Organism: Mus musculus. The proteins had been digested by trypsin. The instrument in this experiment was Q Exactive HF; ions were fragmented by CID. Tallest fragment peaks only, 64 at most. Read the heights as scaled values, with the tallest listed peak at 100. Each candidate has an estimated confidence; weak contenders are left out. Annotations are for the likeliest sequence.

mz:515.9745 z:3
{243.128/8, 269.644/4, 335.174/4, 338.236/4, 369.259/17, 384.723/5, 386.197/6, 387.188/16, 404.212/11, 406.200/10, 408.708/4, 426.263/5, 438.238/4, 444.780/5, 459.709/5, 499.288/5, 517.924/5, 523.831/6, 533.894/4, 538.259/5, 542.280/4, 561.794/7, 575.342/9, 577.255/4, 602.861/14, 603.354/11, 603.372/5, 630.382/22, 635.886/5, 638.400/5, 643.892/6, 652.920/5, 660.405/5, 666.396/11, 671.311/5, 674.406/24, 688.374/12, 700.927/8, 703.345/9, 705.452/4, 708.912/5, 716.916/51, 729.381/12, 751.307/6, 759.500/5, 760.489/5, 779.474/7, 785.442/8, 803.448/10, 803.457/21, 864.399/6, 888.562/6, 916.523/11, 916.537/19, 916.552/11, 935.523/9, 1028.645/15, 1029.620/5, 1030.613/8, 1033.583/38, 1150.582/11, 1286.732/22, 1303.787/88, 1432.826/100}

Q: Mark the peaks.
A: VIR internal at 369.259; y3-NH3 at 387.188; y3 at 404.212; y4-H2O at 499.288; y10++ at 602.861; y5 at 630.382; b11++ at 635.886; y12++ at 716.916; b7 at 779.474; b8 at 916.537; y8 at 935.523; b9 at 1029.620; y11 at 1303.787; y12 at 1432.826

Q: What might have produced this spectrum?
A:
1. LEVIRPAHILQEK (99%)